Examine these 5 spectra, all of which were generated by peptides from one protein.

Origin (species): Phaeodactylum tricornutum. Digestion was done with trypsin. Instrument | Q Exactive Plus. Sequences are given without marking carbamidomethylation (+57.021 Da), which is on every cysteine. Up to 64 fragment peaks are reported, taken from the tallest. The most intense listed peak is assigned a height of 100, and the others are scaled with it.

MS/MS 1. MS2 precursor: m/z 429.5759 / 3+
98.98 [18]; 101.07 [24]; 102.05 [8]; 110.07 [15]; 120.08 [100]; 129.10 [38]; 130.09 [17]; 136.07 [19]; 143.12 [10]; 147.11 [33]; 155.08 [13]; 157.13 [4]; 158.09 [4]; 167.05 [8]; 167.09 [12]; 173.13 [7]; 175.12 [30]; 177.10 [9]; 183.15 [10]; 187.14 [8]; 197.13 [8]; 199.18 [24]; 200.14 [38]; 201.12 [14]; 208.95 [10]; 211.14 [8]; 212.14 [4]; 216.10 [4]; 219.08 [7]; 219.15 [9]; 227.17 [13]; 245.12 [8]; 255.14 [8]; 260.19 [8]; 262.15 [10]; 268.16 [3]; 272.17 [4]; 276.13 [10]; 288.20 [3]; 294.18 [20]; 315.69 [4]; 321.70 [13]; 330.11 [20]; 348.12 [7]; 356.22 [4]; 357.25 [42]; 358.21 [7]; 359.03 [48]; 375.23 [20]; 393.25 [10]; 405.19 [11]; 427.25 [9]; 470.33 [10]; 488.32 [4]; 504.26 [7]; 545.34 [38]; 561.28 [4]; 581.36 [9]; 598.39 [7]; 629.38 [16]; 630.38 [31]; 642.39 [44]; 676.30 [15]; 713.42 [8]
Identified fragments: 102.05 E immonium; 158.09 y1-NH3; 175.12 y1; 199.18 a2; 227.17 b2; 245.12 y2-NH3; 262.15 y2; 268.16 int(PGI); 321.70 y6(2+); 330.11 int(EAM(+15.99)-H2O); 348.12 int(EAM(+15.99)); 356.22 b3; 358.21 y3-NH3; 375.23 y3; 427.25 b4; 488.32 y4; 545.34 y5; 642.39 y6; 713.42 y7
Match: LLEAM(+15.99)APGIISR (prob. 99%)

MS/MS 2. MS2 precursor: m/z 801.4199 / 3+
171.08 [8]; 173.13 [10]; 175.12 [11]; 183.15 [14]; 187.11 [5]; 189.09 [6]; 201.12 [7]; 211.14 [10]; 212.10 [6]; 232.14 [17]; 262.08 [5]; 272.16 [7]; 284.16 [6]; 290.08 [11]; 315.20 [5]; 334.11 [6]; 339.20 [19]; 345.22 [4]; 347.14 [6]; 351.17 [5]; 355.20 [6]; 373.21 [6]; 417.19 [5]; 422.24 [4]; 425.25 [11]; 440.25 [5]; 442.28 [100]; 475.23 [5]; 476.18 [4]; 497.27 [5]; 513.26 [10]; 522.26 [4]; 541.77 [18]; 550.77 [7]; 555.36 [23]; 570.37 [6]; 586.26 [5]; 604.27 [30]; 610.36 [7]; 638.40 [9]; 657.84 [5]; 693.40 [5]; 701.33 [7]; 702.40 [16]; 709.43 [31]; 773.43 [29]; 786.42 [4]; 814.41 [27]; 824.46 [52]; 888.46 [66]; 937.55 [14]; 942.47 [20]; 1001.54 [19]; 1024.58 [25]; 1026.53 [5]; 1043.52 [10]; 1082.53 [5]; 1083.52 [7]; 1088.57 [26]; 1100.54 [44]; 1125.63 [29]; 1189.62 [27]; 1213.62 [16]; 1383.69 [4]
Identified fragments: 171.08 int(TS-H2O); 173.13 int(SI-CO); 175.12 y1; 183.15 int(PL-CO); 187.11 int(SV); 189.09 int(TS); 201.12 int(SI); 211.14 int(PL); 232.14 y2; 262.08 int(CE-CO); 272.16 int(TGI); 290.08 int(CE); 315.20 b3; 334.11 int(DAM(+15.99)); 339.20 int(PLQ); 345.22 y3; 347.14 int(SVC); 351.17 b6(2+); 373.21 int(TGIT); 417.19 int(TSID); 425.25 y4-NH3; 442.28 y4; 475.23 b4; 476.18 int(SVCE); 513.26 b9-H2O(2+); 522.26 b9(2+); 541.77 b10-H2O(2+); 550.77 b10(2+); 555.36 y5; 586.26 b5-H2O; 604.27 b5; 610.36 int(PLQTGI); 638.40 y6-CH4SO; 657.84 b12(2+); 701.33 b6; 702.40 y6; 709.43 y7-CH4SO; 773.43 y7; 786.42 a7; 814.41 b7; 824.46 y8-CH4SO; 888.46 y8; 937.55 y9-CH4SO; 942.47 b8; 1001.54 y9; 1024.58 y10-CH4SO; 1043.52 b9; 1082.53 b10-H2O; 1083.52 b10-NH3; 1088.57 y10; 1100.54 b10; 1125.63 y11-CH4SO; 1189.62 y11; 1213.62 b11; 1383.69 b13-H2O
Match: KSVCEPLQTGITSIDAM(+15.99)IPIGR (prob. 99%)

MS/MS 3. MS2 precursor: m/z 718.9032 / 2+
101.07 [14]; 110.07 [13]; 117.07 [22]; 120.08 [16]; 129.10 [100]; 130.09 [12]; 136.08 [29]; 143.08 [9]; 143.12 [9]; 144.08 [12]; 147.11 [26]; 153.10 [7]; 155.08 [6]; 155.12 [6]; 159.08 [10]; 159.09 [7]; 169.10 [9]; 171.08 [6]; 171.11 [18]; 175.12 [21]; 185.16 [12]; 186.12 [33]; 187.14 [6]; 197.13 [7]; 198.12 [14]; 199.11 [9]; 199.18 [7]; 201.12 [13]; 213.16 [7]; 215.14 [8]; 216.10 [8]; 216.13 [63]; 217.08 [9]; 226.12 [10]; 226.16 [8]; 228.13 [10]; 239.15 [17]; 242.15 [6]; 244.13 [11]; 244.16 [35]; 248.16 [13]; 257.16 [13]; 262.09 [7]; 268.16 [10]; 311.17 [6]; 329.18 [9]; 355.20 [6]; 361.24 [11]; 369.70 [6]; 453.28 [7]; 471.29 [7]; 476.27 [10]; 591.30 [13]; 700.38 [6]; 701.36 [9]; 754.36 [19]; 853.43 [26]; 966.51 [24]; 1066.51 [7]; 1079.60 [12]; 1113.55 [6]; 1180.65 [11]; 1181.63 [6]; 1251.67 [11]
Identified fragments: 129.10 y1-H2O; 130.09 y1-NH3; 136.08 Y immonium; 147.11 y1; 169.10 b2-NH3; 186.12 b2; 239.15 b3-H2O; 248.16 y2; 257.16 b3; 361.24 y3; 453.28 b5-H2O; 471.29 b5; 476.27 y4; 591.30 y5; 754.36 y6; 853.43 y7; 966.51 y8; 1079.60 y9; 1180.65 y10; 1251.67 y11
Match: GKATLIVYDDLTK (prob. 99%)

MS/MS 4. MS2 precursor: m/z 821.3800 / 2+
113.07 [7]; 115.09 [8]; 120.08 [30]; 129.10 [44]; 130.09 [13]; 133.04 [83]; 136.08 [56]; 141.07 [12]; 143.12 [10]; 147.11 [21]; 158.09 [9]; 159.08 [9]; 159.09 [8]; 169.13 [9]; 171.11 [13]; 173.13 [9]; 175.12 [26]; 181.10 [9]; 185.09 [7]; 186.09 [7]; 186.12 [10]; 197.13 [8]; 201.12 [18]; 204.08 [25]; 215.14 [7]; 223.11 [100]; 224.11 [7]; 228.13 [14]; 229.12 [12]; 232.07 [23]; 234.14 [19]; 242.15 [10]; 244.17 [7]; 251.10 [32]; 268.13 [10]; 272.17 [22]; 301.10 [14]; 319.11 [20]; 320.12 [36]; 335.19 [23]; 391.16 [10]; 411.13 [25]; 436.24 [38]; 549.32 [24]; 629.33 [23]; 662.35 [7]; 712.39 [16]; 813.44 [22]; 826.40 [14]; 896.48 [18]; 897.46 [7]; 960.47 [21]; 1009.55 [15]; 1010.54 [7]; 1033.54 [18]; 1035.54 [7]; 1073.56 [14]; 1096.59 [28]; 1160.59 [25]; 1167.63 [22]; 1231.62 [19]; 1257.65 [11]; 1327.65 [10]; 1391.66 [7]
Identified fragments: 129.10 y1-H2O; 130.09 y1-NH3; 133.04 C(cam) immonium; 136.08 Y immonium; 147.11 y1; 223.11 a2; 234.14 y2; 251.10 b2; 301.10 int(CAS-H2O); 319.11 int(CAS); 335.19 y3; 411.13 b3; 436.24 y4; 549.32 y5; 712.39 y6; 813.44 y7; 896.48 y8-CH4SO; 960.47 y8; 1009.55 y9-CH4SO; 1073.56 y9; 1096.59 y10-CH4SO; 1160.59 y10; 1167.63 y11-CH4SO; 1231.62 y11; 1327.65 y12-CH4SO; 1391.66 y12
Match: SYCASLM(+15.99)TYLTTSK (prob. 99%)

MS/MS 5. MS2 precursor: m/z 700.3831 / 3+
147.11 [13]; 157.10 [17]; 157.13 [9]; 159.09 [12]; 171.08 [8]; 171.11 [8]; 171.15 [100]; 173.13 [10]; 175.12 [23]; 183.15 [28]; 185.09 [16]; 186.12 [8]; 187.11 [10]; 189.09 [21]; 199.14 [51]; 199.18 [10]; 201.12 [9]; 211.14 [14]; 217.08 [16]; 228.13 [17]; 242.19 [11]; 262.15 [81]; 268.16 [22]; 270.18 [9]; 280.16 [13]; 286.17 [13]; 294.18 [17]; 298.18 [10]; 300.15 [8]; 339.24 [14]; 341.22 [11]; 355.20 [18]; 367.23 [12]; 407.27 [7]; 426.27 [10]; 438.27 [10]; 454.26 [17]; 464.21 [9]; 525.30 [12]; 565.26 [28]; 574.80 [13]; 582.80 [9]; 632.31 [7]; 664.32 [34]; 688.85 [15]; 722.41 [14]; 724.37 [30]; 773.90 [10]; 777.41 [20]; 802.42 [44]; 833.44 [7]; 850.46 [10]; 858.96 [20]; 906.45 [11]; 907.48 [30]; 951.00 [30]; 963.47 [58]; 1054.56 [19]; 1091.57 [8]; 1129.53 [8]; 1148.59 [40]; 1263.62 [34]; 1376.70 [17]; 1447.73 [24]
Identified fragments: 157.10 int(GV); 171.08 int(TS-H2O); 171.11 int(LG); 171.15 a2; 173.13 int(VT-CO); 175.12 y1; 183.15 int(PL-CO); 185.09 int(SP); 186.12 int(GK); 187.11 int(VS); 189.09 int(TS); 199.14 b2; 201.12 int(VT); 211.14 int(PL); 228.13 int(GVA); 262.15 y2; 268.16 b3-H2O; 270.18 int(LGV); 280.16 int(SPL-H2O); 286.17 b3; 298.18 int(SPL); 300.15 int(AID); 341.22 int(LGVA); 355.20 int(SPLG); 367.23 int(PLGV); 438.27 int(PLGVA); 464.21 y4; 565.26 y5; 574.80 y11(2+); 632.31 y12(2+); 664.32 y6; 688.85 y13(2+); 724.37 y14(2+); 773.90 y15(2+); 777.41 y7; 802.42 y16(2+); 858.96 y17(2+); 906.45 y8; 907.48 y18(2+); 951.00 y19(2+); 963.47 y9; 1091.57 y10; 1148.59 y11; 1263.62 y12; 1376.70 y13; 1447.73 y14
Match: VVSPLGVAIDGKGEIVTSDSR (prob. 99%)

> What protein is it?
ATP synthase subunit alpha, chloroplastic (atpA, A0T0F1).

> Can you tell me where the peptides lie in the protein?
VVSPLGVAIDGKGEIVTSDSR (108-128), LLEAMAPGIISR (129-140), KSVCEPLQTGITSIDAMIPIGR (141-162), GKATLIVYDDLTK (254-266), SYCASLMTYLTTSK (456-469).

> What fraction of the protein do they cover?
Covered: 82 of 505 residues = 16%.